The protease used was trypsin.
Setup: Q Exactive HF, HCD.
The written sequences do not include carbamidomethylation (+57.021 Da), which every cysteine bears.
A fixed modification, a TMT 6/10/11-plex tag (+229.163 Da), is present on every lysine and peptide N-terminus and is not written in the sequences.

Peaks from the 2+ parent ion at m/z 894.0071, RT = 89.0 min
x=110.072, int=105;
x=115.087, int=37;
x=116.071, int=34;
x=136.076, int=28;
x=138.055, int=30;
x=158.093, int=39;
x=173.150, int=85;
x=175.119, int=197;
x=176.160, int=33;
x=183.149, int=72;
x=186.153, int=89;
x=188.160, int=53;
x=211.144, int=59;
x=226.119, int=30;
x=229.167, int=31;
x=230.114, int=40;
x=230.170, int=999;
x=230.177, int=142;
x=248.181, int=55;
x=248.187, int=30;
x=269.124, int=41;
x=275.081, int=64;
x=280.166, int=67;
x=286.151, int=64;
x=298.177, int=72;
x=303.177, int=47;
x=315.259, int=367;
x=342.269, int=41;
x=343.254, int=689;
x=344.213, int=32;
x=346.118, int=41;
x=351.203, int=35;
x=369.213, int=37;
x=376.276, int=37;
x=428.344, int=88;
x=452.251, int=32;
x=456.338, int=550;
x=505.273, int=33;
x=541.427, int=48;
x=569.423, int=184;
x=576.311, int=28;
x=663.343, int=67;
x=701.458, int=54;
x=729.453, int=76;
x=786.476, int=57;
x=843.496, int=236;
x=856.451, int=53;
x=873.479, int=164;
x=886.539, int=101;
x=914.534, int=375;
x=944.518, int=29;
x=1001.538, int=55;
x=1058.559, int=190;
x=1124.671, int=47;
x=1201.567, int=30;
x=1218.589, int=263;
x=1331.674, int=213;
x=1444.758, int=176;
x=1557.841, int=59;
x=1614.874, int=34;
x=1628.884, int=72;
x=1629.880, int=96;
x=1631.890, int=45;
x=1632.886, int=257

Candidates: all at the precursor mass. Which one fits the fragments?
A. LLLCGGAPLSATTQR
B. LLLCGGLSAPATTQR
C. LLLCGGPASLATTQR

Option A, LLLCGGAPLSATTQR. The b and y ions that match come to 20 for A, 16 for B and 16 for C.

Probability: 0.99
Fragment ions: 230.170 = cleaved tag | 343.254 = b1 | 456.338 = b2 | 914.534 = b7 | 315.259 = a1 | 1218.589 = y12 | 843.496 = b6 | 1331.674 = y13 | 175.119 = y1 | 1058.559 = y11 | 569.423 = b3 | 1444.758 = y14 | 873.479 = y8 | 886.539 = a7 | 428.344 = a2 | 729.453 = b4 | 183.149 = internal PL-CO | 298.177 = internal PLS | 280.166 = internal PLS-H2O | 663.343 = y6 | 275.081 = internal CGG | 286.151 = y2-NH3 | 211.144 = internal PL | 786.476 = b5 | 1001.538 = y10 | 701.458 = a4 | 856.451 = y8-NH3 | 541.427 = a3 | 303.177 = y2 | 1124.671 = b9 | 346.118 = internal CGGA | 230.114 = internal TQ | 158.093 = y1-NH3 | 369.213 = internal APLS | 505.273 = y4 | 1201.567 = y12-NH3 | 226.119 = internal GAP | 944.518 = y9 | 576.311 = y5